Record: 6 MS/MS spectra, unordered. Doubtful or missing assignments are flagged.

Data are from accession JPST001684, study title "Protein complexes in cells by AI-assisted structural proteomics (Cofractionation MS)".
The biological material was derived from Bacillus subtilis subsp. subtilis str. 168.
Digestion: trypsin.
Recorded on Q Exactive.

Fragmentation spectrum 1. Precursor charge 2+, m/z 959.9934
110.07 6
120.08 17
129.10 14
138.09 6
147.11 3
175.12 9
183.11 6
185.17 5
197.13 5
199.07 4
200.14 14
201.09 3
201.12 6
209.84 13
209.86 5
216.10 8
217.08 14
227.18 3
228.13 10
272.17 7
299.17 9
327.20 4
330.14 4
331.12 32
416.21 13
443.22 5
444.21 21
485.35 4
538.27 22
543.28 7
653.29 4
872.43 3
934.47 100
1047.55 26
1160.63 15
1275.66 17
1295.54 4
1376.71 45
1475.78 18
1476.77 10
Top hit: SQN(+0.98)IVTDLLPALDSFER, 0.60; SQ(+0.98)NIVTDLLPALDSFER, 0.40
Same sequence; the site is what is uncertain.
Fragment annotation, taking the likeliest candidate: 120.08 = imm. F | 175.12 = y1 | 183.11 = internal-VT-18 | 199.07 = b2-17 | 201.12 = internal-VT | 216.10 = b2 | 217.08 = internal-TD | 227.18 = internal-LL | 331.12 = b3 | 416.21 = a4 | 444.21 = b4 | 538.27 = y4 | 543.28 = b5 | 653.29 = y5 | 872.43 = b8 | 934.47 = y8 | 1047.55 = y9 | 1160.63 = y10 | 1275.66 = y11 | 1376.71 = y12 | 1475.78 = y13

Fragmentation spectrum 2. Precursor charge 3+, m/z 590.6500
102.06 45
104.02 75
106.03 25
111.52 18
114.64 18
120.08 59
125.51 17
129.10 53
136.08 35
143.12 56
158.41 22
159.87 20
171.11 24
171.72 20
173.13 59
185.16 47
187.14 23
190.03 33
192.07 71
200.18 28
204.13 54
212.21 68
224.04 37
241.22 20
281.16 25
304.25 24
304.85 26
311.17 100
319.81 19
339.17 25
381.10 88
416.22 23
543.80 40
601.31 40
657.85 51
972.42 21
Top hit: EGAVVIDVGVNRLEN(+0.98)GK, 0.80
Fragment annotation: 102.06 = a1 | 129.10 = y1-18 | 204.13 = y2 | 339.17 = b4-18 | 416.22 = y7^2 | 543.80 = y10^2 | 601.31 = y11^2 | 657.85 = y12^2

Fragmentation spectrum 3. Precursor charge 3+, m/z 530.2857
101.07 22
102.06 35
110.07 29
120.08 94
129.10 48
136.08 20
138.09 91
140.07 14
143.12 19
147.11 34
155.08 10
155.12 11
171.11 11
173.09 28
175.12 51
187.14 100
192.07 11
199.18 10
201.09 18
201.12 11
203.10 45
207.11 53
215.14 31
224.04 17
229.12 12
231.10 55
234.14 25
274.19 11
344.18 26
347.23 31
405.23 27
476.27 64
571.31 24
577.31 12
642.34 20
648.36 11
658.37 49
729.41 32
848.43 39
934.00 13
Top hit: TELINAVAEASE(+14.02)LSK, 0.80
Fragment annotation: 102.06 = imm. E | 129.10 = y1-18 | 147.11 = y1 | 203.10 = a2 | 231.10 = b2 | 234.14 = y2 | 344.18 = b3 | 347.23 = y3 | 571.31 = b5 | 642.34 = b6 | 648.36 = y6 | 848.43 = y8

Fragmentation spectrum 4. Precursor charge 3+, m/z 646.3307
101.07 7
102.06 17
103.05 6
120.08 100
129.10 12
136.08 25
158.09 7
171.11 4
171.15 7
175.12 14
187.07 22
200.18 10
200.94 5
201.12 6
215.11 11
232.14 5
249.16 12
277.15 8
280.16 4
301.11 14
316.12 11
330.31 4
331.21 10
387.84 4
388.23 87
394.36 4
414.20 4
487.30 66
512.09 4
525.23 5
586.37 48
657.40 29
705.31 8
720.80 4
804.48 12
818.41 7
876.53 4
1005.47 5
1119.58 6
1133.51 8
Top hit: LYQN(+0.98)GQIGEEFAVVGVGR, 0.85; LYQNGQ(+0.98)IGEEFAVVGVGR, 0.10; LYQ(+0.98)NGQIGEEFAVVGVGR, 0.05
Same sequence; the site is what is uncertain.
Fragment annotation, taking the likeliest candidate: 101.07 = imm. Q | 102.06 = imm. E | 120.08 = imm. F | 136.08 = imm. Y | 158.09 = y1-17 | 171.11 = internal-IG | 175.12 = y1 | 187.07 = internal-GE | 215.11 = y2-17 | 232.14 = y2 | 249.16 = a2 | 277.15 = b2 | 301.11 = internal-QN(+0.98)G | 316.12 = internal-GEE | 331.21 = y3 | 388.23 = y4 | 487.30 = y5 | 586.37 = y6 | 657.40 = y7 | 705.31 = b6 | 804.48 = y8 | 818.41 = b7 | 1119.58 = y11 | 1133.51 = b10

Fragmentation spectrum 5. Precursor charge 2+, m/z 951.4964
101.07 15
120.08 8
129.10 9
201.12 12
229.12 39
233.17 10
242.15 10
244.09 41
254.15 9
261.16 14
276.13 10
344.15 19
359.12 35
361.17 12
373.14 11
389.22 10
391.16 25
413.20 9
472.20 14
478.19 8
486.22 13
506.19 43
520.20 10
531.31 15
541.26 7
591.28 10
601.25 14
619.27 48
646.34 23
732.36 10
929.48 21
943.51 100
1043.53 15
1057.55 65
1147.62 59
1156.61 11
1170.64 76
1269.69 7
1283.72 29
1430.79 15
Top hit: IDDQFIINPTVDQLE(+14.02)K, 0.85
Fragment annotation: 101.07 = imm. Q | 120.08 = imm. F | 129.10 = y1-18 | 201.12 = a2 | 229.12 = b2 | 233.17 = internal-FI-28 | 242.15 = internal-QL | 244.09 = internal-DQ | 261.16 = internal-FI | 276.13 = internal-QF | 344.15 = b3 | 359.12 = internal-DDQ | 389.22 = internal-QFI | 391.16 = internal-DQF | 413.20 = internal-PTVD | 472.20 = b4 | 506.19 = internal-DDQF | 531.31 = y4 | 541.26 = internal-PTVDQ | 591.28 = a5 | 619.27 = b5 | 646.34 = y5 | 732.36 = b6 | 943.51 = y8 | 1057.55 = y9 | 1170.64 = y10 | 1283.72 = y11 | 1430.79 = y12

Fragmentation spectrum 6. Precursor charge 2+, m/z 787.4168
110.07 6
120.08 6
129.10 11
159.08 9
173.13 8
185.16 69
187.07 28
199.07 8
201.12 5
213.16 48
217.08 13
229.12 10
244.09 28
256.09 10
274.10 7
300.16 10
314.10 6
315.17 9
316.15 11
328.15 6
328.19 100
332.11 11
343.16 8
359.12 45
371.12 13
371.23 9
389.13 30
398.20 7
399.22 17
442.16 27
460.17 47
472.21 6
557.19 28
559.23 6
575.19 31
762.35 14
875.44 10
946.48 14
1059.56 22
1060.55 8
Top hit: SLNTVLALPMSE(+14.02)ER, 0.20; SLNTVLALPMSEE(+14.02)R, 0.20
Same sequence; the site is what is uncertain.
Fragment annotation, taking the likeliest candidate: 173.13 = a2 | 201.12 = b2 | 315.17 = b3 | 398.20 = b4-18 | 762.35 = y6 | 875.44 = y7 | 946.48 = y8 | 1059.56 = y9